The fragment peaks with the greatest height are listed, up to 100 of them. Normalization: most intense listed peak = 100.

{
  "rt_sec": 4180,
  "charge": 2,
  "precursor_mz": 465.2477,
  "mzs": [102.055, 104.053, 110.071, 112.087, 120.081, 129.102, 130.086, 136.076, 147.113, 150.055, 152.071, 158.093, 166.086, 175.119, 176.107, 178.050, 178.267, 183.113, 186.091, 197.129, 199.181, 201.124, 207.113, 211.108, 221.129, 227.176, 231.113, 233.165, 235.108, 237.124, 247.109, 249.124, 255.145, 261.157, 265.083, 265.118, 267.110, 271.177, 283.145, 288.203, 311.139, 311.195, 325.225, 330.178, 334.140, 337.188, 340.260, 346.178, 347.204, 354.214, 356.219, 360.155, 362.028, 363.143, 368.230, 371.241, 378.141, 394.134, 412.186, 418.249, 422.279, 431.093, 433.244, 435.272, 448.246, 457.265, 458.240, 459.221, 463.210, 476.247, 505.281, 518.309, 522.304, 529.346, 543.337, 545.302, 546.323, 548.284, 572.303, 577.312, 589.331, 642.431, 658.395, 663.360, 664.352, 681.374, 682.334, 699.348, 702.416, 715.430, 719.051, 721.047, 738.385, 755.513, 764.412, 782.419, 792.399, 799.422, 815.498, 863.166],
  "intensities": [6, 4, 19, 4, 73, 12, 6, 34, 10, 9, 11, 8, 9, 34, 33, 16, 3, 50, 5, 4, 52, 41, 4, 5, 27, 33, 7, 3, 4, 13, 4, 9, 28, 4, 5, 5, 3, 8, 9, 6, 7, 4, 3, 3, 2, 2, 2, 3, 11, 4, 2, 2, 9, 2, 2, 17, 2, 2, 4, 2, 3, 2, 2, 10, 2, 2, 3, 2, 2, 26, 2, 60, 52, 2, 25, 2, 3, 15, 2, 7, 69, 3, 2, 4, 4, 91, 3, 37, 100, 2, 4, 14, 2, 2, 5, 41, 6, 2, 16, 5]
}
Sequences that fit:
1. FTYFVPR | 98%
Modified residues: none; Formula: C47H64N10O10; Precursor mass error: +0.2 ppm
Peak labels:
Imm-R-17 112.087
Imm-F 120.081
Imm-Y 136.076
y1-17 158.093
y1 175.119
a2 221.129
b2-18 231.113
b2 249.124
y2-17 255.145
y3-17 354.214
y3 371.241
b3 412.186
y4 518.309
y5-17 664.352
y5 681.374
y6-18 764.412
y6 782.419

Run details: Sample conditions: organism: Cuerna striata; material: spermatostyles (pooled from several males); extract: SDS-PAGE gel slice, in-gel tryptic digest; fraction: gel slice 2. Proteins were cut into peptides with trypsin. MS instrument: Orbitrap Fusion Lumos.